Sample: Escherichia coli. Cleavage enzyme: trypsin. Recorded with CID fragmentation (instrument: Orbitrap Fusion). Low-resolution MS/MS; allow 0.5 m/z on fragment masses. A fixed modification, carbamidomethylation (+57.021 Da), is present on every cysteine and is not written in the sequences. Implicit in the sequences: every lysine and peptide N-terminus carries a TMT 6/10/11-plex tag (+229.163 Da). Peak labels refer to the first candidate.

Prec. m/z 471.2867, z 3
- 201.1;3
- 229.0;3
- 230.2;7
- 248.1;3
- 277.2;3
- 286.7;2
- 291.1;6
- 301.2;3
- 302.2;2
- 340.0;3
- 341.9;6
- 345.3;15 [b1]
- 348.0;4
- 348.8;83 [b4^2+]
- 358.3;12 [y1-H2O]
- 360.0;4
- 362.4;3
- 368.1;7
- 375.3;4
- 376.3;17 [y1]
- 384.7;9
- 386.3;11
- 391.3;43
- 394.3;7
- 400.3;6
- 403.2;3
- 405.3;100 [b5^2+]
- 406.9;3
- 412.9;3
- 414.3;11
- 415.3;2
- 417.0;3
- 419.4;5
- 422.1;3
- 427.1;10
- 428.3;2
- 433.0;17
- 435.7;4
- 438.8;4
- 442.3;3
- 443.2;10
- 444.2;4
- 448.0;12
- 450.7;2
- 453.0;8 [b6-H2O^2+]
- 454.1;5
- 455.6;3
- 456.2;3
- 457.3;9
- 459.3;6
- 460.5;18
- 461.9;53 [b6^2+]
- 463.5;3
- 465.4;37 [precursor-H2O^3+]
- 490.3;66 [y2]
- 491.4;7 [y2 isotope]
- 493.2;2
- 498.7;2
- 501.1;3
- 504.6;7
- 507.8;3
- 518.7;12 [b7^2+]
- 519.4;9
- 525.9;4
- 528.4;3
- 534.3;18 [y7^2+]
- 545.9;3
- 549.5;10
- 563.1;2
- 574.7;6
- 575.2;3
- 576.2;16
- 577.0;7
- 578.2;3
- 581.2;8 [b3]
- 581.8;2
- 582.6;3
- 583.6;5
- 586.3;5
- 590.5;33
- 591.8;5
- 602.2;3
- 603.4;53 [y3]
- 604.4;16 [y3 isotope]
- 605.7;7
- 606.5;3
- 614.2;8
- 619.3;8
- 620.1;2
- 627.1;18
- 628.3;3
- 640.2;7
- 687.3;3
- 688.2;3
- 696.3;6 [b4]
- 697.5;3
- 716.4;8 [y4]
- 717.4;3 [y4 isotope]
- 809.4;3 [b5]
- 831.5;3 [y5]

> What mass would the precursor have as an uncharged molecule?
The expression (m/z − 1.00728) × 3 evaluates to 1410.838 Da.

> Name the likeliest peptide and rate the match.
DVHDILNK
Confidence: 0.99

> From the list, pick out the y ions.
y1, y2, y3, y4, y5 and y7.